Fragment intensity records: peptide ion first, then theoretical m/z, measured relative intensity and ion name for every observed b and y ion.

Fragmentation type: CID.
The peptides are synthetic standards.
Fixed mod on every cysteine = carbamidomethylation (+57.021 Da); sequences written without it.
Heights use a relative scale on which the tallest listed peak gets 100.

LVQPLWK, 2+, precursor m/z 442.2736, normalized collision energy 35
147.113, 1 y1
213.160, 31 b2
333.192, 3 y2
336.197, 7 y5^2+
341.218, 23 b3
385.732, 2 y6^2+
543.329, 43 y4
551.355, 2 b5
671.388, 100 y5
737.434, 4 b6
770.456, 3 y6

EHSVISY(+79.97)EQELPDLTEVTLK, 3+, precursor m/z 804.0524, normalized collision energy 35
260.197, 2 y2
267.109, 1 b2
327.166, 1 b6^2+
345.705, 2 y6^2+
354.141, 1 b3
361.245, 4 y3
448.681, 1 b7^2+
453.209, 2 b4
459.761, 3 y8^2+
460.313, 5 y4
508.287, 46 y9^2+
564.829, 13 y10^2+
566.293, 7 b5
577.232, 4 b9^2+
589.356, 6 y5
629.350, 3 y11^2+
641.753, 40 b10^2+
653.325, 5 b6
690.403, 22 y6
693.380, 3 y12^2+
698.295, 46 b11^2+
746.821, 9 b12^2+
757.901, 8 y13^2+
860.877, 14 b14^2+
879.416, 3 y14^2+
896.355, 7 b7
911.401, 4 b15^2+
918.514, 7 y8
922.932, 3 y15^2+
975.922, 4 b16^2+
979.474, 3 y16^2+
1015.567, 100 y9
1025.398, 10 b8
1029.008, 2 y17^2+
1072.524, 2 y18^2+
1075.980, 9 b18^2+
1128.651, 8 y10
1132.522, 9 b19^2+
1141.054, 2 y19^2+
1153.456, 3 b9
1257.694, 2 y11
1282.499, 7 b10
1395.583, 17 b11

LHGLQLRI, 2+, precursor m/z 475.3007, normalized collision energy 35
251.150, 62 b2
288.203, 2 y2
308.172, 4 b3
401.287, 11 y3
409.753, 23 b7^2+
418.759, 72 y7^2+
421.256, 4 b4
529.346, 6 y4
549.314, 2 b5
642.430, 6 y5
699.451, 100 y6

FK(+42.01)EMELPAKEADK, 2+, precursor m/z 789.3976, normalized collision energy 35
262.140, 3 y2
318.181, 27 b2
333.177, 6 y3
436.248, 1 y8^2+
447.224, 39 b3
459.225, 2 b7^2+
462.219, 11 y4
566.289, 3 y10^2+
578.264, 8 b4
590.314, 4 y5
623.313, 1 b10^2+
630.811, 11 y11^2+
658.831, 3 b11^2+
661.352, 6 y6
707.307, 13 b5
715.863, 18 y12^2+
716.345, 2 b12^2+
758.404, 100 y7
820.391, 16 b6
871.488, 37 y8
917.444, 1 b7
988.481, 4 b8
1000.531, 28 y9
1116.576, 3 b9
1131.571, 42 y10
1245.618, 12 b10
1260.614, 68 y11
1316.656, 7 b11
1431.682, 17 b12

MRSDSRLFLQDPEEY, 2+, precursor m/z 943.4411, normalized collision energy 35
490.208, 12 b4
537.219, 7 y4
617.822, 2 b10^2+
675.335, 100 b11^2+
788.383, 3 b13^2+
852.904, 4 b14^2+
1349.663, 14 b11
1396.674, 9 y11

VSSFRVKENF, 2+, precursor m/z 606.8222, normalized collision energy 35
187.108, 5 b2
280.129, 13 y2
338.692, 1 b6^2+
396.722, 2 y6^2+
402.740, 2 b7^2+
409.172, 7 y3
421.208, 2 b4
467.261, 26 b8^2+
470.256, 6 y7^2+
513.772, 52 y8^2+
524.283, 38 b9^2+
537.267, 18 y4
557.288, 90 y9^2+
577.309, 27 b5
636.335, 11 y5
676.378, 23 b6
792.436, 12 y6
804.473, 100 b7
933.515, 50 b8
939.505, 12 y7
1026.537, 28 y8
1047.558, 2 b9
1113.569, 13 y9

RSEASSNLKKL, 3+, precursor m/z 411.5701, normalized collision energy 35
132.102, 9 y1
244.140, 6 b2
251.192, 6 y4^2+
260.197, 17 y2
266.130, 6 b5^2+
308.213, 11 y5^2+
351.729, 23 y6^2+
366.667, 4 b7^2+
373.183, 40 b3
388.292, 34 y3
395.245, 13 y7^2+
430.764, 21 y8^2+
444.220, 45 b4
487.257, 4 b9^2+
501.376, 23 y4
531.252, 36 b5
538.801, 2 y10^2+
551.304, 100 b10^2+
615.419, 15 y5
618.284, 15 b6
702.451, 11 y6
732.327, 17 b7
789.483, 2 y7
845.411, 19 b8
973.506, 9 b9

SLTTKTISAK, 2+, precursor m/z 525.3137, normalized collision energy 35
201.123, 14 b2
218.150, 2 y2
302.171, 7 b3
305.182, 14 y3
324.208, 11 y6^2+
374.732, 3 y7^2+
403.219, 2 b4
416.742, 8 b8^2+
418.266, 5 y4
425.256, 100 y8^2+
481.798, 9 y9^2+
519.314, 24 y5
632.361, 3 b6
647.409, 20 y6
745.445, 4 b7
748.456, 26 y7
832.477, 5 b8
849.504, 46 y8
903.515, 6 b9

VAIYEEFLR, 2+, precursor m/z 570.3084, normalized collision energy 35
171.113, 9 b2
175.119, 5 y1
284.197, 21 b3
288.203, 8 y2
428.714, 2 y6^2+
435.271, 15 y3
447.260, 10 b4
485.256, 88 y7^2+
520.774, 4 y8^2+
564.314, 14 y4
576.303, 5 b5
693.357, 59 y5
705.345, 6 b6
852.414, 6 b7
856.420, 100 y6
965.498, 10 b8
969.504, 67 y7
1040.541, 9 y8

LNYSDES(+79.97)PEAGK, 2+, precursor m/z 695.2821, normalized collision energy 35
204.134, 9 y2
228.134, 38 b2
275.171, 18 y3
391.198, 29 b3
404.214, 2 y4
456.671, 3 y8^2+
478.230, 12 b4
500.187, 3 y9^2+
501.267, 50 y5
581.719, 41 y10^2+
593.257, 42 b5
638.740, 39 y11^2+
668.265, 66 y6
722.299, 21 b6
797.308, 18 y7
889.298, 8 b7
912.335, 46 y8
999.367, 92 y9
1115.393, 16 b9
1162.430, 100 y10
1186.430, 11 b10
1243.451, 5 b11
1276.473, 5 y11